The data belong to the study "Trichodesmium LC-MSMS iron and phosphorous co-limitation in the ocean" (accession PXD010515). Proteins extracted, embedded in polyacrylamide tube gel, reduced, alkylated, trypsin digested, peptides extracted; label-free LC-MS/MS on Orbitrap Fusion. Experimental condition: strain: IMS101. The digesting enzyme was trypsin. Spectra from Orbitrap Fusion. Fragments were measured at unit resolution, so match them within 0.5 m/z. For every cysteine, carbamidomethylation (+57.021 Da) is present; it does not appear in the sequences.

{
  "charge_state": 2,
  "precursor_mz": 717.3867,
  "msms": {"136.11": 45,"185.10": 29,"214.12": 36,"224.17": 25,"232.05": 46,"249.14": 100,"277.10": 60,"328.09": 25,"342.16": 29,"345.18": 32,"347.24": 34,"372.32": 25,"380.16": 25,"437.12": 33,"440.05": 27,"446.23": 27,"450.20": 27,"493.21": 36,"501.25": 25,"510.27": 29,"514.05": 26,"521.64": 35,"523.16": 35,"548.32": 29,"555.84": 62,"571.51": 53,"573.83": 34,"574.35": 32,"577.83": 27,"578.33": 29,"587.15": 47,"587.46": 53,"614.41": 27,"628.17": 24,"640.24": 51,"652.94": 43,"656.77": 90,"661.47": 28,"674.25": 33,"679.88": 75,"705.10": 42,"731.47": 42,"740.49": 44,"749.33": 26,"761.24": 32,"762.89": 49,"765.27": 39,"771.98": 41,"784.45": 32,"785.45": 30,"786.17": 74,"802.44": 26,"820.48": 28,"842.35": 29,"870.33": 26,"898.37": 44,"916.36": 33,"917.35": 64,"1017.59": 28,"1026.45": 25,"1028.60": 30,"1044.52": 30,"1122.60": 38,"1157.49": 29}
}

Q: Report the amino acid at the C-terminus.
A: K = lysine.

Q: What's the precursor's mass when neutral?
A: In daltons, 1432.759, from (m/z − 1.00728) × 2.

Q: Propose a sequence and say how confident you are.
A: IYLQNQSPETIK (near certain, 99%)

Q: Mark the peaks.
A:
  249.14 a(2)
  277.10 b(2)
  587.46 y(5)
  136.11 imm(Y)
  674.25 y(6)
  916.36 y(8)
  1044.52 y(9)
  1157.49 y(10) or b(10)-NH3
  614.41 b(5)-H2O
  802.44 y(7)
  372.32 b(3)-H2O
  501.25 b(4)-NH3
  1026.45 y(9)-H2O

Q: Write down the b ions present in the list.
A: b2.

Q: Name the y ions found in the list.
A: y5, y6, y7, y8 and y9.

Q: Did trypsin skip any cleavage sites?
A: Missed cleavages: none.

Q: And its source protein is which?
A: Effector-associated domain-containing protein (Tery_1424, Q115V4), residues 125 to 136.